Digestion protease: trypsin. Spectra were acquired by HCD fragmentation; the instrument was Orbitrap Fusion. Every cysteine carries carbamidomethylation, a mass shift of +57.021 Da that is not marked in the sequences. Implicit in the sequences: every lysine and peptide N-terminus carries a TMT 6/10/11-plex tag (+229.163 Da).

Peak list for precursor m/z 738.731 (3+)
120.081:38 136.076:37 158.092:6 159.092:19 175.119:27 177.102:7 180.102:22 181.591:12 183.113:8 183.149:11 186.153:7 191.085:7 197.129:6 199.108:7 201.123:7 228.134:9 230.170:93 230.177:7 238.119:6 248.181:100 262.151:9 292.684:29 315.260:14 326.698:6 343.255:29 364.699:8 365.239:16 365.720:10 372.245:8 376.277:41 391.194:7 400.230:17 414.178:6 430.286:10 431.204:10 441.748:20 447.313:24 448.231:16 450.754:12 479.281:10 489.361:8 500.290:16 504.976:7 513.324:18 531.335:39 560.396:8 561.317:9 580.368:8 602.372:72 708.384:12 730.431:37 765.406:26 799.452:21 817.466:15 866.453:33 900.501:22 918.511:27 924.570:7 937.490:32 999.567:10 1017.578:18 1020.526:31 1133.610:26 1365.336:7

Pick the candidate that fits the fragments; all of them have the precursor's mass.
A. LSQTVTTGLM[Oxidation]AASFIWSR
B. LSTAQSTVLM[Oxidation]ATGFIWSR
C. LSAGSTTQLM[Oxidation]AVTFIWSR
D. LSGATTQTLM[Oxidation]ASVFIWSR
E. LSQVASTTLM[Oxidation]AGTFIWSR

Candidate B, LSTAQSTVLM[Oxidation]ATGFIWSR.

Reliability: secure
Assignments:
F immonium 120.081
y1-NH3 158.092
W immonium 159.092
y1 175.119
int. TV-H2O 183.113
int. TV 201.123
intact tag 230.170
y2 262.151
a1 315.260
b1 343.255
b2 430.286
y3-NH3 431.204
y3 448.231
b3-H2O 513.324
b3 531.335
y4 561.317
b4 602.372
y5 708.384
b5 730.431
y6 765.406
b6-H2O 799.452
b6 817.466
y7 866.453
b7-H2O 900.501
b7 918.511
y8 937.490
b8-H2O 999.567
b8 1017.578
y9-CH4SO 1020.526
y10-CH4SO 1133.610